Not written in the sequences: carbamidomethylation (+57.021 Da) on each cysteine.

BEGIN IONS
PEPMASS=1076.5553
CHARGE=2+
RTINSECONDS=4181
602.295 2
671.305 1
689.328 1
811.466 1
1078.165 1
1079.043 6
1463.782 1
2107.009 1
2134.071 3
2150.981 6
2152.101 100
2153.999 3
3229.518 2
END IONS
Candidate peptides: {"VNLSGMSPNNDLVVSEVIHK": "low"}
Precursor neutral mass: 2151.096 Da
What each peak is:
811.466 → y7
1463.782 → y13
602.295 → b6
689.328 → b7
671.305 → b7-H2O
2152.101 → parent

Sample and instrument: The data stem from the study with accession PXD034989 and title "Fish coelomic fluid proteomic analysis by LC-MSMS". Proteolytic enzyme: trypsin. What were the spectra measured on? timsTOF Pro.